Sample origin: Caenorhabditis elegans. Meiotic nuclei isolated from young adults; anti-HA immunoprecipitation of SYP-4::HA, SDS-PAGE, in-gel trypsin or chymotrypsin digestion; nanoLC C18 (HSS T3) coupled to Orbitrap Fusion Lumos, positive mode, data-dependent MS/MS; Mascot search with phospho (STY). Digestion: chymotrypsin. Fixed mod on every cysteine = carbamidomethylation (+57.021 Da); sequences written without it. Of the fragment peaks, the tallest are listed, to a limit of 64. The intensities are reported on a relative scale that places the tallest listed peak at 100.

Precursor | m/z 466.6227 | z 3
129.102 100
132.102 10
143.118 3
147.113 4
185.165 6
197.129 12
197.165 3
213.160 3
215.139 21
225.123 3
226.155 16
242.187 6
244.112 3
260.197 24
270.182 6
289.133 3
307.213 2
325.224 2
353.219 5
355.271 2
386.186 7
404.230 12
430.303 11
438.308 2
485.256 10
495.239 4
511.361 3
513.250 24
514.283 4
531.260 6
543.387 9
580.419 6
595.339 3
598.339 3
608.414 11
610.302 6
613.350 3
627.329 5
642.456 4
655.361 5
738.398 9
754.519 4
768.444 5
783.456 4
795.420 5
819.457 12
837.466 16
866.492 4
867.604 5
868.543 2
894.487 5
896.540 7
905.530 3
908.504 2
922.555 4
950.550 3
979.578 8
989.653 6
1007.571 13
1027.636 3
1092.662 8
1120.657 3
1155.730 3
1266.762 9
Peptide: ELKCPKVIGIKL (0.99)
Modifications: only the fixed ones; Theoretical neutral mass: 1396.8476 Da; Precursor error: -0.9 ppm; Backbone bonds with an ion: 8 of 11; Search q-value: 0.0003; Neutral mass: 1396.846 Da
Ions assigned:
m/z 132.102: y1
m/z 215.139: a2
m/z 225.123: b2-18
m/z 242.187: y2-18
m/z 260.197: y2
m/z 270.182: internal VIG
m/z 325.224: internal PKV
m/z 353.219: b3-18
m/z 355.271: y3-18
m/z 386.186: internal KCP
m/z 430.303: y4
m/z 438.308: internal PKVI
m/z 485.256: internal CPKV
m/z 513.250: b4-18
m/z 514.283: internal KCPK
m/z 531.260: b4
m/z 543.387: y5
m/z 608.414: internal PKVIGI
m/z 610.302: b5-18
m/z 642.456: y6
m/z 738.398: b6-18
m/z 837.466: b7-18
m/z 867.604: y8
m/z 950.550: b8-18
m/z 1007.571: b9-18
m/z 1027.636: y9
m/z 1120.657: b10-18
m/z 1155.730: y10
m/z 1266.762: b11